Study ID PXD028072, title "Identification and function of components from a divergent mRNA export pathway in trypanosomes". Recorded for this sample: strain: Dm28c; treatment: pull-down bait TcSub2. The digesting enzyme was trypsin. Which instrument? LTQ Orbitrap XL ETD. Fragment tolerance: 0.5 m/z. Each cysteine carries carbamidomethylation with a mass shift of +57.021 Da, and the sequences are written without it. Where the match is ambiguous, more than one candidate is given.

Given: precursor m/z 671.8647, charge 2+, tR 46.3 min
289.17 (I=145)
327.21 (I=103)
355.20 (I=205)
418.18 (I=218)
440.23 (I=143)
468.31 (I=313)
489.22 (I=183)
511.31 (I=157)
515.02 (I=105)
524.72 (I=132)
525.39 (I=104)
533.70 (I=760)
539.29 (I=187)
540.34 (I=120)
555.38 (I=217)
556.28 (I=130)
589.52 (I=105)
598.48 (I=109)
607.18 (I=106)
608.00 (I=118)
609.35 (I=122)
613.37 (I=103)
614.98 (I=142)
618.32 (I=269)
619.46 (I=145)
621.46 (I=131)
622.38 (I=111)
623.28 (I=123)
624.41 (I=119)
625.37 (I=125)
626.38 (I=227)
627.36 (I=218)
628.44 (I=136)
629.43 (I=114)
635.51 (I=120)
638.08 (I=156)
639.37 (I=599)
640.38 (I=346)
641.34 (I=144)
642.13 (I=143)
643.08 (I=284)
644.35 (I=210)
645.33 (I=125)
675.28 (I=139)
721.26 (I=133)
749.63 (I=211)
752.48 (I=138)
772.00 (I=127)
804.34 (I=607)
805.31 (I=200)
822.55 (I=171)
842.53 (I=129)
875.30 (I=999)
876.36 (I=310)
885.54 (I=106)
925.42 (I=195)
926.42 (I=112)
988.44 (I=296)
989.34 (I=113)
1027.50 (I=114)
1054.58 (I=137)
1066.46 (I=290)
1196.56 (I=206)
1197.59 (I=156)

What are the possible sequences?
{"GAILLAEGEAEAAK": "99%"}

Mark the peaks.
289.17: y3
327.21: a4
355.20: b4
418.18: y4
440.23: a5
468.31: b5
489.22: y5
511.31: a6
539.29: b6
608.00: y12(2+)
618.32: y6
619.46: y6 isotope
675.28: y7
804.34: y8
805.31: y8 isotope
875.30: y9
876.36: y9 isotope
925.42: b10
926.42: b10 isotope
988.44: y10
989.34: y10 isotope
1054.58: b11
1196.56: b13

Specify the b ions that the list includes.
b4, b5, b6, b10, b11 and b13.

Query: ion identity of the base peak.
That peak, m/z 875.30, is y9: the last 9 residues (AEGEAEAAK), charge 1+.

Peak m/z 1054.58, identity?
That's b11 at m/z 1054.58, in other words the first 11 residues (GAILLAEGEAE), charge 1+.

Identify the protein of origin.
Prohibitin (TCDM_03718, V5DJR3), residues 230 to 243.